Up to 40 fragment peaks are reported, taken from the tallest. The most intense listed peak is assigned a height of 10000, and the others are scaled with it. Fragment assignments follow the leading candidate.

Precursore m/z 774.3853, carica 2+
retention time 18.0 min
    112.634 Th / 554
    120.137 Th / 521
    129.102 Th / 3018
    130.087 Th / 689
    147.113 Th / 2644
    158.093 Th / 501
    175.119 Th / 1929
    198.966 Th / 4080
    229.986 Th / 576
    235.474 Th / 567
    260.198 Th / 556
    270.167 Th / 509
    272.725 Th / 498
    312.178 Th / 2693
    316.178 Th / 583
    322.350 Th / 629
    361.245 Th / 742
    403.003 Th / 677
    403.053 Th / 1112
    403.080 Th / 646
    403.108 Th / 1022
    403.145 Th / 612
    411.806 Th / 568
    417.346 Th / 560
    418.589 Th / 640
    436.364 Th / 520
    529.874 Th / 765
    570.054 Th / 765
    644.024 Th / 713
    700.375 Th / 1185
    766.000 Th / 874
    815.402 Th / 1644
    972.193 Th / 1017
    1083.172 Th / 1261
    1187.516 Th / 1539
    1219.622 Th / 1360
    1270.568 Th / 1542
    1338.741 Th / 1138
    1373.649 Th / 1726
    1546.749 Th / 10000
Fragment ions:
147.113: y(1)
260.198: y(2)
361.245: y(3)
700.375: b(6)
815.402: b(7)
129.102: y(1)-H2O
130.087: y(1)-NH3
1270.568: b(11)-H2O
Best candidate: KSNRVDDNEETLK
P(correct): 90%
Chemical formula: C62H106N20O26
Theoretical neutral mass: 1546.7587 Da
Precursor error: -1.7 ppm
Backbone bonds with an ion: 5 of 12
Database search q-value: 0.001
Neutral mass: 1546.756 Da
Residues the ladder does not order: K1-D6, N8-E10

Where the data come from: The specimen is from Schistosoma mansoni. Recorded for this sample: material: esophageal fragment; time: adult, 45 days after mouse infection. The peptides result from digestion with trypsin.